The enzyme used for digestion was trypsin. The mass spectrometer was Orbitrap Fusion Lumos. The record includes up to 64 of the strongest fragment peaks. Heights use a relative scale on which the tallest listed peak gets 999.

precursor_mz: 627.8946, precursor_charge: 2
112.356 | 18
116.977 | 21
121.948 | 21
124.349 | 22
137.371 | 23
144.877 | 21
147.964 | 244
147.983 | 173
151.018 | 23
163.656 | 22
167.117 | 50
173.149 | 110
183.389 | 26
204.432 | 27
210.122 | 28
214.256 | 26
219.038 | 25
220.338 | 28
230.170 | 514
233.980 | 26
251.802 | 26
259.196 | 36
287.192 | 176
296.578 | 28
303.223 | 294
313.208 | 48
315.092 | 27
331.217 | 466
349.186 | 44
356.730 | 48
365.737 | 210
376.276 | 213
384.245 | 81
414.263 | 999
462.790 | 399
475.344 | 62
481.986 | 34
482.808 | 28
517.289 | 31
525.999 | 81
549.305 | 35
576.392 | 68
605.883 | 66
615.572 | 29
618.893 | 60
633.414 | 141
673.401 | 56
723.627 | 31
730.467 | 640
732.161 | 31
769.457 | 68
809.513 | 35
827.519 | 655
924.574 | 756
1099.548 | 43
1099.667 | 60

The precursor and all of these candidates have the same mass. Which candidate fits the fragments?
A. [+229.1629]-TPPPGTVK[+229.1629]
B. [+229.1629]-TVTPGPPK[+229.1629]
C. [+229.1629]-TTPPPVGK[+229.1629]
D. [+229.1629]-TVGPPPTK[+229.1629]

A, which is [+229.1629]-TPPPGTVK[+229.1629].

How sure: near certain
Ion assignments: 230.170 is cleaved tag | 303.223 is a1 | 331.217 is b1 | 349.186 is int. PPPG | 356.730 is y5-H2O++ | 365.737 is y5++ | 376.276 is y1 | 414.263 is y6++ | 462.790 is y7++ | 475.344 is y2 | 549.305 is int. PPPGTV | 576.392 is y3 | 618.893 is precursor-H2O++ | 633.414 is y4 | 730.467 is y5 | 809.513 is y6-H2O | 827.519 is y6 | 924.574 is y7